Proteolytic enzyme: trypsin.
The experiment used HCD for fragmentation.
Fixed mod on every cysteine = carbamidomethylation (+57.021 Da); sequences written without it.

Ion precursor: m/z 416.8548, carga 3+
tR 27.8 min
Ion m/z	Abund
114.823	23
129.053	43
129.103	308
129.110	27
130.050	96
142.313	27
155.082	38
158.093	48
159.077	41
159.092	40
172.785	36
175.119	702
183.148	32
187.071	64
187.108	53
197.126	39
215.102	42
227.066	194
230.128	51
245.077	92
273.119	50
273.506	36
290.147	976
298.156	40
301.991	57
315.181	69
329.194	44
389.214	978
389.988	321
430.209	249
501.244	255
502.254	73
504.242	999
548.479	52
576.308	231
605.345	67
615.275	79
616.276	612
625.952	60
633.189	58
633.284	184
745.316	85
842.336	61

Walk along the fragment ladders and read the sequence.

With a charge of 3+, the precursor at m/z 416.8548 amounts to 1247.543 Da as a neutral molecule.

y ladder, starting at 19.018 for water plus a proton, read from the C-terminus:
y1 175.119: +156.101 = R
y2 290.147: +115.028 = D
y3 389.214: +99.067 = V
y4 504.242: +115.028 = D
y5 633.284: +129.042 = E
Last y ion to whole peptide (MH+): 615.27 = residues left unassigned

b ladder as read from the N-terminus, with a proton (1.007) as the base:
b2 315.181: +314.174 = a gap consistent with K + W
b3 430.209: +115.028 = D
b4 501.244: +71.035 = A
b5 616.276: +115.032 = D
b6 745.316: +129.040 = E

Together the steps give {314.174}DADEDVDR, with each open stretch written as its mass.

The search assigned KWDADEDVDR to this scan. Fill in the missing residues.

The gap of 314.174 is KW, calculated 314.174.
Total: 1247.542 Da calculated, 1247.543 Da from the precursor.

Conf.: confident
Assignments:
158.093 b2(2+)
159.077 internal DA-CO
159.092 imm(W)
175.119 y1
187.071 internal DA
187.108 internal DV-CO
215.102 internal DV
227.066 internal DE-H2O
245.077 internal DE
273.119 y2-NH3
290.147 y2
298.156 b2-NH3
315.181 b2
389.214 y3
430.209 b3
501.244 b4
504.242 y4
615.275 y5-H2O
616.276 b5
633.284 y5
745.316 b6
842.336 b7-H2O